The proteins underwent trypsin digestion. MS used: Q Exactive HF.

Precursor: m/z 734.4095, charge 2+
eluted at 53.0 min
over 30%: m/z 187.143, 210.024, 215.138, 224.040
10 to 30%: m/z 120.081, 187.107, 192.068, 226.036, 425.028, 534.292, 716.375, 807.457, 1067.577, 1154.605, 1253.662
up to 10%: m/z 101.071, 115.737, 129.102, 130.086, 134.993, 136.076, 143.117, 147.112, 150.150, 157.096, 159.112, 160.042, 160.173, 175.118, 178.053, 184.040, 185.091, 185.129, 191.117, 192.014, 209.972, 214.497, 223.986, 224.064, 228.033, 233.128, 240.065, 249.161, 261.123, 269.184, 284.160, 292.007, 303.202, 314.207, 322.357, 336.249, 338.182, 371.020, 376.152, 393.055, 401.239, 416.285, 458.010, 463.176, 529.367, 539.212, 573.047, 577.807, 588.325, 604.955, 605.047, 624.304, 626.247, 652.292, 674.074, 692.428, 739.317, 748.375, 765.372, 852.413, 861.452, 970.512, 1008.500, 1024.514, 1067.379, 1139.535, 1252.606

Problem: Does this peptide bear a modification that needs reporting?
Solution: The answer is no.

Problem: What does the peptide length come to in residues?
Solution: Residues: 13.

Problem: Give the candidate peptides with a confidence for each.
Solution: TLVSPYDYLIGVK
Reliability: 99%

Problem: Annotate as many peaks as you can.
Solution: y1-H2O at 129.102, y1-NH3 at 130.086, imm Y at 136.076, y1 at 147.112, int(GV) at 157.096, int(VS-CO) at 159.112, int(SP) at 185.091, int(VS) at 187.107, a2 at 187.143, b2 at 215.138, int(PY-CO) at 233.128, int(PY) at 261.123, int(VSP) at 284.160, y3 at 303.202, b3 at 314.207, int(PYD) at 376.152, b4 at 401.239, y4 at 416.285, y5 at 529.367, y9²⁺ at 534.292, int(PYDY) at 539.212, y10²⁺ at 577.807, int(PYDYL) at 652.292, y6 at 692.428, y7 at 807.457, y8 at 970.512, y9 at 1067.577, y10 at 1154.605, y11 at 1253.662

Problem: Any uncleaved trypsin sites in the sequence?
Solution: The peptide contains none.

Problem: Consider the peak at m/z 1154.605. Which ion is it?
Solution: At m/z 1154.605: y10, corresponding to the last 10 residues (SPYDYLIGVK), charge 1+.

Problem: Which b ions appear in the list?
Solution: b2, b3 and b4.

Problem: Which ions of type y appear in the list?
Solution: y1, y3, y4, y5, y6, y7, y8, y9, y10 and y11.